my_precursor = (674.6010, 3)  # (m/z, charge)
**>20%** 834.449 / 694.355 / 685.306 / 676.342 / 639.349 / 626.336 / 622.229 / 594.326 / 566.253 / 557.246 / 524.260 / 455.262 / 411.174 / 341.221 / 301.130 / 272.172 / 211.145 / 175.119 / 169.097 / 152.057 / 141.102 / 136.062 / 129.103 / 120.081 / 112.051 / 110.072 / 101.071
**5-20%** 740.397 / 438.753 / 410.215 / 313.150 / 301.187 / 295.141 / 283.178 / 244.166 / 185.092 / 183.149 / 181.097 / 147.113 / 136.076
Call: HYQQQFDQNLNS(+79.97)S(+79.97)PR
Estimated probability: 90%
Chemical formula: C79H118N26O33P2
Monoisotopic mass: 2020.7830 Da
Backbone bonds with an ion: 5 of 14
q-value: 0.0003
Protein match: TEM1 (NCU08878, Q7S789)
Species: Neurospora crassa
Measured neutral mass: 2020.781 Da
Residues whose order the peaks leave open: H1-Y2, F6-S13
Identified fragments:
| m/z | ion |
|---|---|
| 101.071 | imm. Q |
| 110.072 | imm. H |
| 120.081 | imm. F |
| 136.076 | imm. Y |
| 175.119 | y1 |
| 272.172 | y2 |
| 301.130 | b2 |
| 411.174 | b3-H2O |
| 557.246 | b4 |
| 622.229 | y5-H3PO4 |
| 685.306 | b5 |

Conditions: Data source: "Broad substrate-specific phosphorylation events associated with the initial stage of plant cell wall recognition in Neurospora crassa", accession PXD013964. Organism(s): Neurospora crassa. The sample: strain: FGSC 2489; genotype: wild type; medium: Vogel's salts, pre-grown on 2% sucrose; treatment: D-galacturonic acid + L-rhamnose; dose: 1 mM each; time: 2 minute; extract: IMAC phosphopeptide enrichment. Protease for the digest: trypsin. The mass spectrometer was Q Exactive.